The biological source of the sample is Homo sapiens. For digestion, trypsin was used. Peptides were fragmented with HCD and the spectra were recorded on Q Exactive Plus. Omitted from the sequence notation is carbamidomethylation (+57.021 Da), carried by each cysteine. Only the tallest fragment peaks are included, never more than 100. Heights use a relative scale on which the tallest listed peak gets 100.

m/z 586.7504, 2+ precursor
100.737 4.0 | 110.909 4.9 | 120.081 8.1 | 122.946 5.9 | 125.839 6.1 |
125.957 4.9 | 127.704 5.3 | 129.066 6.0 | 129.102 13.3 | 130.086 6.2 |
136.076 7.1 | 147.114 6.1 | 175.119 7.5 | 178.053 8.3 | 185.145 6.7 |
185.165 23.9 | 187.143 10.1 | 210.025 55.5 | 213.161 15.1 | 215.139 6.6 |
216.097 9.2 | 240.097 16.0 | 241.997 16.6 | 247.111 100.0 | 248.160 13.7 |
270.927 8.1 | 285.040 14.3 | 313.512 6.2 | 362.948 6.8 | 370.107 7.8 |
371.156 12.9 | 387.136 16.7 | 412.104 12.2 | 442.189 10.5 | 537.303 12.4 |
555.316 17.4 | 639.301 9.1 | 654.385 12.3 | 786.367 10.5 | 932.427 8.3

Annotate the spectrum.
y1 147.11
y2 248.16
y5 639.30
y6 786.37
b2 240.10
b3 387.14
y1-H2O 129.10
y1-NH3 130.09
b3-NH3 370.11
imm F 120.08

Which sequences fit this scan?
1. (pyro)-QQM(ox)FEFDTK [secure, 99%]

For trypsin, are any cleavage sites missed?
It has none.

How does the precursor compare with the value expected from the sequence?
Theoretical m/z = 586.7501, thus error = +0.6 ppm.

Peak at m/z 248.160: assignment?
That peak, m/z 248.160, is y2: the last 2 residues (TK), charge 1+.